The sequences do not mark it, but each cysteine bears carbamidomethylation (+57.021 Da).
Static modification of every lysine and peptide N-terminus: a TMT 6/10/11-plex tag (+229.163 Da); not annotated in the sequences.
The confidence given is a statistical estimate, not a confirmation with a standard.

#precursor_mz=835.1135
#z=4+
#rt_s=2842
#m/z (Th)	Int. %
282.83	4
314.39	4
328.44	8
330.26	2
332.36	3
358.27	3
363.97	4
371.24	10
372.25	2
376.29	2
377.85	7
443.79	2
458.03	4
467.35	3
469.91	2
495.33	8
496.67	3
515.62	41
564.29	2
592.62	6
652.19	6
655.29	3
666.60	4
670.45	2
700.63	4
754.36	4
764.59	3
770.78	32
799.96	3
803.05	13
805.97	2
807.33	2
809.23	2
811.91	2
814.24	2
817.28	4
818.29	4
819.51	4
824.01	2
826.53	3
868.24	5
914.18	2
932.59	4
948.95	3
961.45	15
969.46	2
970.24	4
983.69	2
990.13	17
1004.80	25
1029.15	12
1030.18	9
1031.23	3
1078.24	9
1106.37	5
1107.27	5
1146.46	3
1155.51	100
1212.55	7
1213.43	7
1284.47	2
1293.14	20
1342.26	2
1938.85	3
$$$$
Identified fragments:
m/z 328.44: b4^2+
m/z 330.26: a2
m/z 358.27: b2
m/z 371.24: y3
m/z 372.25: y3 isotope
m/z 377.85: b5^2+
m/z 467.35: a3
m/z 495.33: b3
m/z 515.62: b7^2+
m/z 655.29: b4
m/z 754.36: b5
m/z 770.78: y20^3+
m/z 868.24: y14^2+
m/z 990.13: b24^3+
m/z 1004.80: y17^2+
m/z 1029.15: b7
m/z 1030.18: b7 isotope
m/z 1078.24: y18^2+
m/z 1106.37: y19^2+
m/z 1212.55: y21^2+
Interpretation: GAHCVCDPGFSGELCEQESECRGDPVR
Chance of being right: 0.99
Alternative assignments: none found
Matched intensity: 43%
Bonds covered: 11 of 26
Protein match: Slit homolog 1 protein (SLIT1, O75093)
Protein's organism: Homo sapiens
Measured neutral mass: 3336.425 Da
Residues the ladder does not order: G1-A2, S11-E13, L14-D24, P25-R27

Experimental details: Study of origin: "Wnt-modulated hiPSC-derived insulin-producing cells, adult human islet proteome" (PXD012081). The sample was prepared from Homo sapiens. enzyme=trypsin. Fragmentation by CID; spectra measured on Orbitrap Fusion. Fragment m/z values are accurate only to about 0.5.